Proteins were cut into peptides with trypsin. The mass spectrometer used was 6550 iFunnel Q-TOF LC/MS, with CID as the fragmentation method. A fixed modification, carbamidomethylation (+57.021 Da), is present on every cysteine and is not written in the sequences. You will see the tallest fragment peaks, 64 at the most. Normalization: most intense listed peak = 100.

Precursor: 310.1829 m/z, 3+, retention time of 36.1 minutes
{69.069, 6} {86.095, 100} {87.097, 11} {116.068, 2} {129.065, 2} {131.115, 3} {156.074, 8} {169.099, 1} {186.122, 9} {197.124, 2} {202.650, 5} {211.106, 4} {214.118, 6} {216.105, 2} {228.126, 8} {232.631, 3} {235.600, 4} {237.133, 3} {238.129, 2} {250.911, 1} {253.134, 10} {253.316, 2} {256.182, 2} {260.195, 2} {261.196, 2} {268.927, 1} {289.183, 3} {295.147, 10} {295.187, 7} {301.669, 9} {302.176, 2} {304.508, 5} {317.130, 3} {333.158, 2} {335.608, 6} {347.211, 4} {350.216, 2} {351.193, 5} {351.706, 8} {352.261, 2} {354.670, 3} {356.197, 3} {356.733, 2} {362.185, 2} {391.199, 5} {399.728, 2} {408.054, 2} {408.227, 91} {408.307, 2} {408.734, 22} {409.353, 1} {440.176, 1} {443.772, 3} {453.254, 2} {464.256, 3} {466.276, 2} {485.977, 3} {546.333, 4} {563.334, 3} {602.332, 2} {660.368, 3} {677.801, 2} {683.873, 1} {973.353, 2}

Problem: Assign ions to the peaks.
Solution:
156.07	y1 +H
602.33	y5
301.67	y5(2+)
408.23	y7(2+) +NV
464.26	b4
232.63	b4(2+)
211.11	b2-NH3
304.51	prec-NH3(3+)
197.12	internal-VP
237.13	internal-VH
350.22	internal-VHL
86.10	imm. L/I
87.10	imm. L/I iso1

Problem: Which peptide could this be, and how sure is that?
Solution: INVHLVPH (very likely, 85%)

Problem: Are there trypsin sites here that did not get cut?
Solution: There are none.

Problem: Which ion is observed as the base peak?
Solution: The identity of the m/z 86.095 peak is imm. L/I: the immonium ion of leucine or isoleucine.